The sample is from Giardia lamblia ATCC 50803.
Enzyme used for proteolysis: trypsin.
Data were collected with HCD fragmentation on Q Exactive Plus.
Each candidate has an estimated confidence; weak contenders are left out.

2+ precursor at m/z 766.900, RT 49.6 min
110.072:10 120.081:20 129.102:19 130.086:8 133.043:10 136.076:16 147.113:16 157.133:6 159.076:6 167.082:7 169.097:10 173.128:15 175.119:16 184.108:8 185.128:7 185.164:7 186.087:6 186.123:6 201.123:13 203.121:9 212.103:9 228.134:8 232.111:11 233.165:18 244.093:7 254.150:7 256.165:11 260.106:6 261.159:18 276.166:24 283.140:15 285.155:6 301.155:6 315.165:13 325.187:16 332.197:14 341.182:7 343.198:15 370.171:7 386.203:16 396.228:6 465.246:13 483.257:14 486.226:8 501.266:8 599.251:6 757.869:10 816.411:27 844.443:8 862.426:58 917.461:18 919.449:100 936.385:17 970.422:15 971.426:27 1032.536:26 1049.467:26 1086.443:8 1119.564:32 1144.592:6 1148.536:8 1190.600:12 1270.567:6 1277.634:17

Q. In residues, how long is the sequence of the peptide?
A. The peptide has 16 residues.

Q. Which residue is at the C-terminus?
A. The residue is arginine (R).

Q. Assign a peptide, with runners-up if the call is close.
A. AAISASLGPSSSEVTR (0.99)

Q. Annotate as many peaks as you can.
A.
  175.119 y1
  276.166 y2
  862.426 y8
  919.449 y9
  1032.536 y10
  1119.564 y11
  1190.600 y12
  1277.634 y13
  256.165 b3
  343.198 b4
  501.266 b6
  325.187 b4-18
  396.228 b5-18
  483.257 b6-18

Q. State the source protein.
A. Uncharacterized protein (GL50803_007035, A0A644EY49, Giardia intestinalis), residues 143 to 158.

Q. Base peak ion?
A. It is y9 at m/z 919.449: the last 9 residues (GPSSSEVTR), charge 1+.

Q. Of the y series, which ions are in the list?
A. y1, y2, y8, y9, y10, y11, y12 and y13.